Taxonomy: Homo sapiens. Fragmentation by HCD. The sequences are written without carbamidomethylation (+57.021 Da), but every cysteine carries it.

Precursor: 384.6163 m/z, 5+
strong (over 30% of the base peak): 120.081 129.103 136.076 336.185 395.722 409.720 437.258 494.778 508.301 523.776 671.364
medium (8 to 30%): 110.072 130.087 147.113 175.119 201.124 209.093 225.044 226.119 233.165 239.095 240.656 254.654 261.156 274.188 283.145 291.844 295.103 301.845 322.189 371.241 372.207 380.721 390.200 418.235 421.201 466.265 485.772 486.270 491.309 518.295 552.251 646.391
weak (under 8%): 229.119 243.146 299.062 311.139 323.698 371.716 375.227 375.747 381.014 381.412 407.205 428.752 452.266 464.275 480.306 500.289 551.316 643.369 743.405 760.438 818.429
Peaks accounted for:
110.072	immonium H
120.081	immonium F
129.103	y1-H2O
130.087	y1-NH3
136.076	immonium Y
147.113	y1
201.124	internal-ID-CO
229.119	internal-ID
243.146	y2-H2O
254.654	b4^2
261.156	y2
283.145	internal-YF-CO
291.844	y7^3
311.139	internal-YF
323.698	y5^2
336.185	b5^2
371.241	b3
371.716	y6-H2O^2
372.207	y6-NH3^2
380.721	y6^2
381.014	parent-H2O^5
390.200	y3
409.720	b6^2
428.752	y7-NH3^2
437.258	y7^2
466.265	b7^2
480.306	a4
485.772	y8-H2O^2
486.270	y8-H2O^2+i
494.778	y8^2
500.289	y4-H2O
508.301	b4
518.295	y4
523.776	b8^2
551.316	y9^2
643.369	a5
646.391	y5
671.364	b5
743.405	y6-NH3
760.438	y6
818.429	b6
Match: RITHYFIDLNKKENK - very high, 99%
Modifications: none
Molecular formula: C87H139N25O24
Intensity explained: 76%
Bonds covered: 12 of 14
Organism: Homo sapiens